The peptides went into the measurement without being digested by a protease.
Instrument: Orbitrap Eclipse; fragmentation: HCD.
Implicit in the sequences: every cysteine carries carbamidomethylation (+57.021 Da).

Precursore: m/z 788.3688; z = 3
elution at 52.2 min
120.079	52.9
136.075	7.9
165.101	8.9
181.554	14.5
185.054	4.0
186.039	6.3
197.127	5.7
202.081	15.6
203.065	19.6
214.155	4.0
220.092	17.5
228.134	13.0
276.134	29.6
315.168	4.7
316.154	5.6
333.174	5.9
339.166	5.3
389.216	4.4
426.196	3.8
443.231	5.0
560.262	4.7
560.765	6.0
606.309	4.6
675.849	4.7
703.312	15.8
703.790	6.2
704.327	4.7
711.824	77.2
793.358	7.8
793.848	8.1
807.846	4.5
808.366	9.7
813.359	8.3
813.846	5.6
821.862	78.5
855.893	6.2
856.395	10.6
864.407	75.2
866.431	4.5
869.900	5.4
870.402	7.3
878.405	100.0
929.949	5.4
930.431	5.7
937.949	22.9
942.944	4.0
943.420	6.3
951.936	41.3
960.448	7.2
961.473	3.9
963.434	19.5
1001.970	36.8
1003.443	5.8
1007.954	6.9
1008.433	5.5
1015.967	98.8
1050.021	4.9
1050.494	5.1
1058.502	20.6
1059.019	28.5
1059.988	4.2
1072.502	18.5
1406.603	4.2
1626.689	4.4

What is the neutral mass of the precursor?
2362.085 Da, the result of (m/z minus 1.00728) times 3.

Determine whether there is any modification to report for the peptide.
No, nothing to report.

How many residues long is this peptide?
The peptide is 21 residues long.

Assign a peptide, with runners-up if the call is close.
- RATNYNAGDRSTDYGIFQINS [99%]

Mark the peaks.
220.092 y2 | 333.174 y3 | 165.101 b3++ | 443.231 b4 | 606.309 b5 | 963.434 b9 | 560.262 b10++ | 711.824 b13++ | 793.358 b14++ | 821.862 b15++ | 878.405 b16++ | 951.936 b17++ | 1015.967 b18++ | 1072.502 b19++ | 202.081 y2-H2O | 203.065 y2-NH3 | 315.168 y3-H2O | 316.154 y3-NH3 | 870.402 y16-H2O++ | 1059.988 y19-NH3++ | 703.312 b6-NH3 | 813.359 b15-NH3++ | 869.900 b16-NH3++ | 942.944 b17-H2O++ | 943.420 b17-NH3++ | 228.134 IN internal | 276.134 FQ internal | 389.216 IFQ internal | 120.079 immonium F | 136.075 immonium Y | 560.765 b10++ iso1

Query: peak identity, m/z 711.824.
The m/z 711.824 peak is b13++, meaning the first 13 residues (RATNYNAGDRSTD), charge 2+.

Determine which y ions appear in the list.
y2 and y3.